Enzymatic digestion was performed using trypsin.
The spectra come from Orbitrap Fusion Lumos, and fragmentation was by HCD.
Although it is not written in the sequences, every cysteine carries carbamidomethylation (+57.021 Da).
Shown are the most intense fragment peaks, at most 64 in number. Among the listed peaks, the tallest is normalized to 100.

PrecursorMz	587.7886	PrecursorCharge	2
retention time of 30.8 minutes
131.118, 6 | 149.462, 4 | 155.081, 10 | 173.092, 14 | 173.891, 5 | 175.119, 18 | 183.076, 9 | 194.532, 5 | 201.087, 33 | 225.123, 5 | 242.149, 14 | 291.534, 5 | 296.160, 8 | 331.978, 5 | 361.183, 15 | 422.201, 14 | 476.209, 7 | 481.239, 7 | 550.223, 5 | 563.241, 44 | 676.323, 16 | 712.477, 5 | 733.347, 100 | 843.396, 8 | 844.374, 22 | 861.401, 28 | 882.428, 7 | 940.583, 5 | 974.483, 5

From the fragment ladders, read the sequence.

The neutral mass is 1173.563 Da for the 2+ precursor at m/z 587.7886.

y ladder as read from the C-terminus, with water plus a proton (19.018) as the base:
y1 175.119: +156.101 = R
y ion 361.183: +186.064 = tentatively W, or A + D, or E + G, order unknown
y ion 476.209: +115.026 = D
y ion 563.241: +87.032 = S
y ion 676.323: +113.082 = L/I
y ion 733.347: +57.024 = G
y ion 861.401: +128.054 = Q
y ion 974.483: +113.082 = L/I
Delta (MH+ - last y): 200.09 = tentatively A + E, order unknown

What the steps support is [gap 200.09]LQGLSD[gap 186.064]R; they leave the rest open. Any L could be I.

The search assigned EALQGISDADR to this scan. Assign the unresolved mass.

- EA: calculated 200.080, observed 200.09
- AD: calculated 186.064, observed 186.064
Total: 1173.563 Da calculated, 1173.563 Da from the precursor.

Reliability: almost certain, 99%
What each peak is: 173.092 = a_2 | 175.119 = y_1 | 183.076 = b_2-H2O | 201.087 = b_2 | 242.149 = internal LQ | 296.160 = b_3-H2O | 361.183 = y_3 | 422.201 = y_8-H2O++ | 476.209 = y_4 | 481.239 = b_5-H2O | 563.241 = y_5 | 676.323 = y_6 | 733.347 = y_7 | 843.396 = y_8-H2O | 844.374 = y_8-NH3 | 861.401 = y_8 | 974.483 = y_9